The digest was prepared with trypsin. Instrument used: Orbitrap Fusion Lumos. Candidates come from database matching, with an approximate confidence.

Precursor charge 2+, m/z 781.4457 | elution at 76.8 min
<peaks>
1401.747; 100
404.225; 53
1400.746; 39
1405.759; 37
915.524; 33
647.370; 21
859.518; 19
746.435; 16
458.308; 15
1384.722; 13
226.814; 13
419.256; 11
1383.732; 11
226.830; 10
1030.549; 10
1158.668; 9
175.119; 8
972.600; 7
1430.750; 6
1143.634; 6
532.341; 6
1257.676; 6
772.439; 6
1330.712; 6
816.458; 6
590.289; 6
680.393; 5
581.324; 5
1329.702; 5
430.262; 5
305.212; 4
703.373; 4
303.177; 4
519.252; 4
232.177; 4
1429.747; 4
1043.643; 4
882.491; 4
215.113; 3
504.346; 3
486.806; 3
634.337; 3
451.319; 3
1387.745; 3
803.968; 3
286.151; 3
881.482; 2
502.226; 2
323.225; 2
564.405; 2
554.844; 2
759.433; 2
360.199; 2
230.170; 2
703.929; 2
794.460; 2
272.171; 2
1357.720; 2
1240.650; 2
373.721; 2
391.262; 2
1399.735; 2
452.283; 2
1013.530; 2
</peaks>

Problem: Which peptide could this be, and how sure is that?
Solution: (tmtpro)-NIDVLIADTAGR
Certainty: 99%
Alternatives: none in contention

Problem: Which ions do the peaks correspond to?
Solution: 175.119: y1+, 303.177: y3+, 404.225: y4+, 519.252: y5+, 590.289: y6+, 703.373: y7+, 816.458: y8+, 915.524: y9+, 1030.549: y10+, 1143.634: y11+, 419.256: b1+, 532.341: b2+, 647.370: b3+, 746.435: b4+, 859.518: b5+, 972.600: b6+, 1043.643: b7+, 1158.668: b8+, 215.113: y2-NH3+, 286.151: y3-NH3+, 502.226: y5-NH3+, 1013.530: y10-NH3+, 391.262: a1+, 504.346: a2+, 772.439: p-H2O++, 305.212: intact tag

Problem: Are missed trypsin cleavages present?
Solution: No.

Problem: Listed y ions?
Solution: y1, y3, y4, y5, y6, y7, y8, y9, y10 and y11.

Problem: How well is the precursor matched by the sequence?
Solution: The mass error is -1.8 ppm, as the calculated m/z is 781.4471.